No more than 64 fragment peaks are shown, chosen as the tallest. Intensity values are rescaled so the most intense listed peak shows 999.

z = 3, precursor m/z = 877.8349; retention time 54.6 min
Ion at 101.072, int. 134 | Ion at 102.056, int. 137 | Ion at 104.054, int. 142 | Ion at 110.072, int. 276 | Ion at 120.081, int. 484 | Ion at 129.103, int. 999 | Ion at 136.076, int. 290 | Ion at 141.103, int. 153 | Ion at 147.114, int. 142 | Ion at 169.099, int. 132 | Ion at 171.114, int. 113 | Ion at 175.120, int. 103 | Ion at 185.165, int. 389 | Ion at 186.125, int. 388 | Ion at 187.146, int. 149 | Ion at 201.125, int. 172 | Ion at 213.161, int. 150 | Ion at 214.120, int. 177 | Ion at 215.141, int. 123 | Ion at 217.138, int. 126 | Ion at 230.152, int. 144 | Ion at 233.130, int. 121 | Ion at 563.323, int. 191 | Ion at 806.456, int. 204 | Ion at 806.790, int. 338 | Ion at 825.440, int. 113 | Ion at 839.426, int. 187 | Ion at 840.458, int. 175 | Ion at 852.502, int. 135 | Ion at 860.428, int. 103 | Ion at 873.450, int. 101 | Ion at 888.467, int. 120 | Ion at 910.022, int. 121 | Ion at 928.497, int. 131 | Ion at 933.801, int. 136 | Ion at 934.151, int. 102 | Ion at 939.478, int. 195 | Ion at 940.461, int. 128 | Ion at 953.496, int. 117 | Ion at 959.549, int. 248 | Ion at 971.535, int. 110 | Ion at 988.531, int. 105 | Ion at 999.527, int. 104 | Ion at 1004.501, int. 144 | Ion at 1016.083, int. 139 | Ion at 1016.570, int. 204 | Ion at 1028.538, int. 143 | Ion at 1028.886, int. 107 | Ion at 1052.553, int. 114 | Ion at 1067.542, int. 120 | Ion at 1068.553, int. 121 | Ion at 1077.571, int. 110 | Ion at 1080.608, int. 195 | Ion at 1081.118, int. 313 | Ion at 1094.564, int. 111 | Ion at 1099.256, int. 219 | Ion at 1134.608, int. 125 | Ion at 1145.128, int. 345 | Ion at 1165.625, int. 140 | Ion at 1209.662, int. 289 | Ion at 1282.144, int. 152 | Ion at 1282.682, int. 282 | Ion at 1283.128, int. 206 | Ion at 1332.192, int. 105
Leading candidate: ITKEEIVDALRVVLLTSGMPAFTK
Confidence in the match: 99%
Lower-ranked matches: none close
Modified residues: none; Molecular formula: C119H203N29O35S; Calculated monoisotopic mass: 2630.4717 Da; Error: +4.2 ppm; Bonds covered: 13 of 23; Precursor neutral mass: 2630.483 Da
Assigned peaks: 102.056 = immonium E, 104.054 = immonium M, 120.081 = immonium F, 129.103 = y1-H2O, 147.114 = y1, 187.146 = a2, 215.141 = b2, 230.152 = y2-H2O, 563.323 = y5, 806.456 = y22(3+), 806.790 = y22(3+) iso1, 852.502 = y16(2+), 910.022 = y17(2+), 928.497 = b8, 939.478 = y9, 959.549 = y18(2+), 999.527 = b9, 1016.083 = y19(2+), 1052.553 = y10, 1080.608 = y20(2+), 1081.118 = y20(2+) iso1, 1145.128 = y21(2+), 1165.625 = y11

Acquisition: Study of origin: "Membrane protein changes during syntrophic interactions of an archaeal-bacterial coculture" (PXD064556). Organisms in this study: Nitratidesulfovibrio vulgaris str. Hildenborough and Methanococcus maripaludis S2. The sample: material: whole cells; medium: CCMA medium, anaerobic, 37 °C; time: stationary phase. Protein cleavage by trypsin. The measurements used Orbitrap Exploris 480 as the mass spectrometer and HCD for fragmentation.